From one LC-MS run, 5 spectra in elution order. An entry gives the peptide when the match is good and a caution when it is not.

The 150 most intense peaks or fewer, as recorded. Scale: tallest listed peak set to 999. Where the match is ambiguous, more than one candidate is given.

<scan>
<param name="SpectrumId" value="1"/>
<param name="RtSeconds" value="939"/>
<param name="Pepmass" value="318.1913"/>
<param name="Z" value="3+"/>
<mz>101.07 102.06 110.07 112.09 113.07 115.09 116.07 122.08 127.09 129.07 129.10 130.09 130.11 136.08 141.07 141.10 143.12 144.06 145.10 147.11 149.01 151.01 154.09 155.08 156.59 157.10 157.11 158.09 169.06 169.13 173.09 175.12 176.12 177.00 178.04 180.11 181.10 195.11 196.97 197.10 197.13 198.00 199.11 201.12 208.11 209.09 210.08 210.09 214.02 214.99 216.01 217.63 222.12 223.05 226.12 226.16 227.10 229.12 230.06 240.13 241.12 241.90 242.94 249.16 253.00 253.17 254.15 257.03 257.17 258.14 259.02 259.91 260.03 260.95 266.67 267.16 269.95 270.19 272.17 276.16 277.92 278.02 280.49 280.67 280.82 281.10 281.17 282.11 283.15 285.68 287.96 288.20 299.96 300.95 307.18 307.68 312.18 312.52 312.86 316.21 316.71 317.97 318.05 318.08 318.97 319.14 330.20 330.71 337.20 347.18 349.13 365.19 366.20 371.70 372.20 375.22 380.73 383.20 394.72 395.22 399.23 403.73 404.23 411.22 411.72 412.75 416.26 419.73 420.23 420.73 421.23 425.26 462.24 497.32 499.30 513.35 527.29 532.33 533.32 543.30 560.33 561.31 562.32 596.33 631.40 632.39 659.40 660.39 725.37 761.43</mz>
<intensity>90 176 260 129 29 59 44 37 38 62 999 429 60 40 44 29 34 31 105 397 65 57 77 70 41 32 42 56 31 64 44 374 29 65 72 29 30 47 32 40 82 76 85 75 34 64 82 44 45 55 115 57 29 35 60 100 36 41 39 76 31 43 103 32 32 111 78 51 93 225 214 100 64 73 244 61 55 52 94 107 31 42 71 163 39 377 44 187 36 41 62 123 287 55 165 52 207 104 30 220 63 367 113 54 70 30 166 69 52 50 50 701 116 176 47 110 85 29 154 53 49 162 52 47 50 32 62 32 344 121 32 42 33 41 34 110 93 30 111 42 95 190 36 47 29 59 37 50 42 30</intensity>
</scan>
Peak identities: 147.11 is y1 +K | 276.16 is y2 +E | 375.22 is y3 +V | 412.75 is y7++ | 226.12 is b2 +QP | 403.73 is b7++ | 129.10 is y1-H2O | 130.09 is y1-NH3 | 258.14 is y2-H2O | 208.11 is b2-H2O | 209.09 is b2-NH3 | 365.19 is b3-NH3 | 462.24 is b4-NH3 | 560.33 is b5-H2O | 561.31 is b5-NH3 | 280.67 is b5-H2O++ | 659.40 is b6-H2O | 660.39 is b6-NH3 | 330.20 is b6-H2O++ | 394.72 is b7-H2O++ | 101.07 is a1 | 102.06 is Imm-E | 112.09 is Imm-R-NH3 | 130.11 is y1-H2O isotope | 281.17 is b5-H2O++ isotope | 330.71 is b6-H2O++ isotope | 366.20 is b3-NH3 isotope | 395.22 is b7-H2O++ isotope | 404.23 is b7++ isotope | 562.32 is b5-NH3 isotope
Proposed sequence: QPRPVVEK
Conf.: likely, 70%
Other contenders: anything else - long shot, 30%

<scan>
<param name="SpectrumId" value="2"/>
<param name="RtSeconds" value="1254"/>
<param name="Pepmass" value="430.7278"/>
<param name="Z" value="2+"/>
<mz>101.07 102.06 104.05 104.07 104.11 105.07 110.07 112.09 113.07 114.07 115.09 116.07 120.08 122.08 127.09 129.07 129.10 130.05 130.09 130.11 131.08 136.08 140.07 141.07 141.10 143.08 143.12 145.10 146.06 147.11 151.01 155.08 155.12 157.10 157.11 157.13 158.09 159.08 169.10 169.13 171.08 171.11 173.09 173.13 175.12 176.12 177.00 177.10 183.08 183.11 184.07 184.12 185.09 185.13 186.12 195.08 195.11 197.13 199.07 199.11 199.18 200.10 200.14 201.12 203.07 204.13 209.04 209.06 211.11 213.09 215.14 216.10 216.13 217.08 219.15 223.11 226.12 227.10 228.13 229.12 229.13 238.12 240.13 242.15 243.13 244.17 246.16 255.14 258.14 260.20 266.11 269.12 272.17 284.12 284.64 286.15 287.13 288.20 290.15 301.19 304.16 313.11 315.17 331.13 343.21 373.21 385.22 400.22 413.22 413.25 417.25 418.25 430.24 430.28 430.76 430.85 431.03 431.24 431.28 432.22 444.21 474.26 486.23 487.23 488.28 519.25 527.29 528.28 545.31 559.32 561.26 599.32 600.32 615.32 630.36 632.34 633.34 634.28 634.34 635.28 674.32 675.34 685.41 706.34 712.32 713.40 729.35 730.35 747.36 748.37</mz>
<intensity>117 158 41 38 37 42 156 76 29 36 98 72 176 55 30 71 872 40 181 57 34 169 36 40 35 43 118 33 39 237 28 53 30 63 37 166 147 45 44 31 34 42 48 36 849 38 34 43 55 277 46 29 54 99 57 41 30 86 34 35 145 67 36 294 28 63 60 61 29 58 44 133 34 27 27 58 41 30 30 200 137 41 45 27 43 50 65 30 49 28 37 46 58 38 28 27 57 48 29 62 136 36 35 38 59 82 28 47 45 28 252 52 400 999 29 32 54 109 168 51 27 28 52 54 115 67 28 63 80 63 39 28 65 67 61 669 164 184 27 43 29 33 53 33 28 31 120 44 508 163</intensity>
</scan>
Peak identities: 175.12 is y1 +R | 304.16 is y2 +E | 417.25 is y3 +I | 545.31 is y4 +Q | 632.34 is y5 +S | 747.36 is y6 +D | 229.12 is b2 +LD | 444.21 is b4 +SQ | 157.11 is y1-H2O | 158.09 is y1-NH3 | 286.15 is y2-H2O | 287.13 is y2-NH3 | 400.22 is y3-NH3 | 527.29 is y4-H2O | 528.28 is y4-NH3 | 729.35 is y6-H2O | 211.11 is b2-H2O | 201.12 is a2 | 313.11 is int DSQ-H2O | 331.13 is int DSQ | 101.07 is Imm-Q | 102.06 is Imm-E | 112.09 is Imm-R-NH3 | 176.12 is y1 isotope | 418.25 is y3 isotope | 633.34 is y5 isotope | 634.34 is y5 2nd isotope | 748.37 is y6 isotope
Proposed sequence: LDSQIER
Conf.: near certain, 98%
Chemical formula: C35H61N11O14; Precursor error: +1.3 ppm

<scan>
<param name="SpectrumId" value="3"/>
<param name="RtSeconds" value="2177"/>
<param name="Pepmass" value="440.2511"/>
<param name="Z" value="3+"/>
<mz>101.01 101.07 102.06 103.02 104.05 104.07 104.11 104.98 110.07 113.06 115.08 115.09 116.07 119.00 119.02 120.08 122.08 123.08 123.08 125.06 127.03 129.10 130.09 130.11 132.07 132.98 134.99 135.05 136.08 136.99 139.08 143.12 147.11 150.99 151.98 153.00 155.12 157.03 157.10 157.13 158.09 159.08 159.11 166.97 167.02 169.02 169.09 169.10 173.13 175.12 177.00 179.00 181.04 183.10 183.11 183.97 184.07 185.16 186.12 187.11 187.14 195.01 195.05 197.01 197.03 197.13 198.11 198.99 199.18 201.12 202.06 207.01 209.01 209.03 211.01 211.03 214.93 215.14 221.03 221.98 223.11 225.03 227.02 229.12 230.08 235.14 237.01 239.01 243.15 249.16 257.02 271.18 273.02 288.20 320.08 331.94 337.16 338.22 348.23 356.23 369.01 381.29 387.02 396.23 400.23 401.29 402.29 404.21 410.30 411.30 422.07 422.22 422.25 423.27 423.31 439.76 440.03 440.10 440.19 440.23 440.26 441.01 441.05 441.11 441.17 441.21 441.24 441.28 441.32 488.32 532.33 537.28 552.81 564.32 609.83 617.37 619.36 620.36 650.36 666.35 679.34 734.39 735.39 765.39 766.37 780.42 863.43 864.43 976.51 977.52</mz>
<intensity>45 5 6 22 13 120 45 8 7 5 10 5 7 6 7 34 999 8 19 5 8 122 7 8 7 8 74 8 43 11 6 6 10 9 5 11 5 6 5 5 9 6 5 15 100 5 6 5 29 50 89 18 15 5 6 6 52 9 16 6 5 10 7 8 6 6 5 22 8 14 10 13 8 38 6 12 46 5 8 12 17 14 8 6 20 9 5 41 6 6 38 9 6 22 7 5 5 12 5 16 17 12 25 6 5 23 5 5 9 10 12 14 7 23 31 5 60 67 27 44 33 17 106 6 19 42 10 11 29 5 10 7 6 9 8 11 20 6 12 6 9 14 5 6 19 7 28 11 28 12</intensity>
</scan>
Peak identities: nothing assigned
Proposed sequence: unidentified

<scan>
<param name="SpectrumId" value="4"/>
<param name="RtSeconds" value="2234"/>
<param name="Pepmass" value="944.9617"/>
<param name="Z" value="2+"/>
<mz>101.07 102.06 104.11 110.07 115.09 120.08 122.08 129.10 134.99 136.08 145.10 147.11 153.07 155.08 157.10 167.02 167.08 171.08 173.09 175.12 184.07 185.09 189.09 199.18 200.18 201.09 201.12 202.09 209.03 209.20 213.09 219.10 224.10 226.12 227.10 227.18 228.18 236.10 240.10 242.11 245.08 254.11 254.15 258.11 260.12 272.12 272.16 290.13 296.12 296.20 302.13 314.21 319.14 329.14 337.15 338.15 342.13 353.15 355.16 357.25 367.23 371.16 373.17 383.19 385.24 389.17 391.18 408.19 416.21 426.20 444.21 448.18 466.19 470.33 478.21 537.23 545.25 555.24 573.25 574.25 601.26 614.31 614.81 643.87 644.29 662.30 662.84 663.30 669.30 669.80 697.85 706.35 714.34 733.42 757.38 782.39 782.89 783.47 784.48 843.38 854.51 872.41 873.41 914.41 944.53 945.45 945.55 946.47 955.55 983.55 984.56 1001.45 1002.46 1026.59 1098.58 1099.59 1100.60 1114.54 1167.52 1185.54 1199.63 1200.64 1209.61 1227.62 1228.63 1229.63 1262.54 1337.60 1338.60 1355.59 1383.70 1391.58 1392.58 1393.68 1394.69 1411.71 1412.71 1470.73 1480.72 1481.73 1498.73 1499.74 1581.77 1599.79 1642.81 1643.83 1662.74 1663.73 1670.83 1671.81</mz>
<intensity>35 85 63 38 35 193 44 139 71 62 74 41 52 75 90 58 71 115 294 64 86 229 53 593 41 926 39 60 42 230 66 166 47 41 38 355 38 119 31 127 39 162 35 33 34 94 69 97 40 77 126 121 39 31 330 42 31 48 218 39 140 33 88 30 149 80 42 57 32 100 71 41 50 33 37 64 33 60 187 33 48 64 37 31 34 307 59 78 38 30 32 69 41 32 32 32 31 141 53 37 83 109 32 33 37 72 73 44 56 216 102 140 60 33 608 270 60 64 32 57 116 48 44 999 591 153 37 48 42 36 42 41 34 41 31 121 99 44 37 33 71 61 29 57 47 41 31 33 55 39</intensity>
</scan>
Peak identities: nothing assigned
Proposed sequence: no confident match

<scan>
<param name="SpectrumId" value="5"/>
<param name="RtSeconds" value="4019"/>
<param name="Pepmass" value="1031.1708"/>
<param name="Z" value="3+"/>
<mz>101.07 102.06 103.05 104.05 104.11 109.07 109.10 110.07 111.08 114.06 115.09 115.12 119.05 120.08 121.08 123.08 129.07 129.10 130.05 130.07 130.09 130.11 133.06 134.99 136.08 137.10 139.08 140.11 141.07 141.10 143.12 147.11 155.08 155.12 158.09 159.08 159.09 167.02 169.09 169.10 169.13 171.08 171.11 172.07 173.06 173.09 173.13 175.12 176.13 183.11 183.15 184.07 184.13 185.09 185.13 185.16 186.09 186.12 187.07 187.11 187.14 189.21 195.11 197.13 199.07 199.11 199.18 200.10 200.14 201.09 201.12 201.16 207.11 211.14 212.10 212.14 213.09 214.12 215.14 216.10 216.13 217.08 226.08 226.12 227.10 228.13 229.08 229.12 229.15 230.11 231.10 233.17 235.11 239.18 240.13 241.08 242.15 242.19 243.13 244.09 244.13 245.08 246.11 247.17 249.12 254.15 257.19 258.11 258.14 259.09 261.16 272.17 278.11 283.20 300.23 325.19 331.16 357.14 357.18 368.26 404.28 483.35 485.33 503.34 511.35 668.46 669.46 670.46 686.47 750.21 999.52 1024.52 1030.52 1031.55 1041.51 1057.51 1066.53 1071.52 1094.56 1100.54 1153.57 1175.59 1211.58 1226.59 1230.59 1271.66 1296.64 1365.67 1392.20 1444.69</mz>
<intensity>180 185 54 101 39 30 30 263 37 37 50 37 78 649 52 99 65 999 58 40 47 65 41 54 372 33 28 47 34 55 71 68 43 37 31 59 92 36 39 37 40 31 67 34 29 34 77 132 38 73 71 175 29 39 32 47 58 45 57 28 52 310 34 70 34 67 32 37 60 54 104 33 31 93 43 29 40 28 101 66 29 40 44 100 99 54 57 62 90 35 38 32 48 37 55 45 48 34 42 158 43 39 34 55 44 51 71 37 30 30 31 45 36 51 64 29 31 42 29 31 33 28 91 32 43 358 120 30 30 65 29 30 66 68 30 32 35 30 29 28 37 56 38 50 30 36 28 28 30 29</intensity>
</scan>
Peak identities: nothing assigned
Proposed sequence: unidentified

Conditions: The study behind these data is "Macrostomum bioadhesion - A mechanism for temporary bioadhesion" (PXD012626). The material is from Macrostomum lignano. Sample conditions: strain: DV1. Digest: trypsin. The mass spectrometer used was Q Exactive, with HCD as the fragmentation method.